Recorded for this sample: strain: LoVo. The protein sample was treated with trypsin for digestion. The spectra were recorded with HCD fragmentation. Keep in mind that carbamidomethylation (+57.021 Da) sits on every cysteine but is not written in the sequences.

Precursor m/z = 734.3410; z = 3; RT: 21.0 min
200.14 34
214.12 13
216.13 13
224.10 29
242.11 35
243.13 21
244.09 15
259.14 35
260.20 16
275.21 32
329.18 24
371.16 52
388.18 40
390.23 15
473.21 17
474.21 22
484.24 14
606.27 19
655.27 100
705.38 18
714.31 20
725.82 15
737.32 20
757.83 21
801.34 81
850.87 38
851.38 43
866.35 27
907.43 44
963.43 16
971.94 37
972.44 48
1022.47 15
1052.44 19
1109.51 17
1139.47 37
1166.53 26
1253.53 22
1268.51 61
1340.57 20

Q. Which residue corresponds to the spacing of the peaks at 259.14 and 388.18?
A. Measured gap 129.04 versus residue mass 129.04: a match to glutamate (E).

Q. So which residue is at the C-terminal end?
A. Lysine, symbol K.

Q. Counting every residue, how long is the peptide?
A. Peptide length = 21 residues.

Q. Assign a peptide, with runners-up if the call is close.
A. [Carbamyl]-SKELVSSSSSGSDSDSEVDKK
Certainty: secure
Also possible: none found

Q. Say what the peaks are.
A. y16(2+) 801.34, b3-NH3 371.16, y19(2+) M+1 972.44, y8 907.43, y17(2+) M+1 851.38, b3 388.18, y17(2+) 850.87, y19(2+) 971.94, b2 259.14, b2-NH3 242.11, y2 275.21, y11 1166.53, y12 1253.53, y15(2+) 757.83, internal-EL 243.13, y13 1340.57, y14(2+) 714.31, y6 705.38, y10 1109.51, y19-NH3(2+) 963.43, y3 390.23, y9 1022.47, b4-NH3 484.24
Probably co-isolated: AKESWEMNSEEK, charge 2, m/z 734.33; its peaks: b2 200.14, b3 329.18, y5 606.27, y6 737.32, y7 866.35, y9 1139.47, y10 1268.51